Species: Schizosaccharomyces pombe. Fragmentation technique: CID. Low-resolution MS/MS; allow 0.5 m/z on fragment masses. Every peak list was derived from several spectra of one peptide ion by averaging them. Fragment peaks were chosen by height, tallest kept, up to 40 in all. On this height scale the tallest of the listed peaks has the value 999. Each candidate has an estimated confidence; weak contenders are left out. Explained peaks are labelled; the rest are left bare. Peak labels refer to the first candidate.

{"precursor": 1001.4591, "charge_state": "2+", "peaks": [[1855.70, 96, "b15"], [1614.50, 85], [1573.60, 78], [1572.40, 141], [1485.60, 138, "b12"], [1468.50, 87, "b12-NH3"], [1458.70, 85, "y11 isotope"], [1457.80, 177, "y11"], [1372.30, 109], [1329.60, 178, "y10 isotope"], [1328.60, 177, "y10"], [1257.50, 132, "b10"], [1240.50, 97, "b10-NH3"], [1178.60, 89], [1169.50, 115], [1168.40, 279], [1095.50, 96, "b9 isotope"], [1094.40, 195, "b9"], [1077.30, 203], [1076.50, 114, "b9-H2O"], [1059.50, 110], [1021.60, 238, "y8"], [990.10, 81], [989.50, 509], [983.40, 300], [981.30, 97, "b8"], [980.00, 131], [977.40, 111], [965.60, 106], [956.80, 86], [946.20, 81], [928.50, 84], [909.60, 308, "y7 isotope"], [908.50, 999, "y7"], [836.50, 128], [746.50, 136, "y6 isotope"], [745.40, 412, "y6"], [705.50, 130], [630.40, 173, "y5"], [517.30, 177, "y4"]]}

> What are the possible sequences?
#1 VSNEDEC(+57.02)FIYDIEQLK: 0.99

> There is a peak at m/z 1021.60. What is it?
The ion at m/z 1021.60 is y8, corresponding to the last 8 residues (IYDIEQLK), charge 1+.